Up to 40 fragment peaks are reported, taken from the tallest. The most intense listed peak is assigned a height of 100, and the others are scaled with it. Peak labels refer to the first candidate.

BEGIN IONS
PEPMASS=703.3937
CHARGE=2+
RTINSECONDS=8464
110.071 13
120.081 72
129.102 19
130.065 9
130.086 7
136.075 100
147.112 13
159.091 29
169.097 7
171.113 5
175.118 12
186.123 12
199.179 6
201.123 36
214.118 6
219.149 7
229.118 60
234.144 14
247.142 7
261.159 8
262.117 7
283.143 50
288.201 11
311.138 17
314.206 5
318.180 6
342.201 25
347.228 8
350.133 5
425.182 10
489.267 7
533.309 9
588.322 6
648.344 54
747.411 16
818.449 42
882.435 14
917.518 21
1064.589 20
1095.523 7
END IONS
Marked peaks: 175.118 is y1+; 648.344 is y6+; 747.411 is y7+; 818.449 is y8+; 917.518 is y9+; 1064.589 is y10+; 229.118 is b2+; 342.201 is b3+; 489.267 is b4+; 201.123 is a2+; 314.206 is a3+; 171.113 is internal VA; 219.149 is internal FV-CO; 247.142 is internal FV; 261.159 is internal IF; 318.180 is internal FVA; 120.081 is immonium F
ID: DLIFVAVPSAAFR (0.99)
PTMs: none | Elemental formula: C67H104N16O17 | Theoretical neutral mass: 1404.7765 Da | Error: -2.6 ppm | Intensity explained: 52% | Cleavages seen: 7 of 12 | Neutral mass: 1404.773 Da

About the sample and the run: The digestion used trypsin. Spectra were acquired by HCD fragmentation; the instrument was Q Exactive.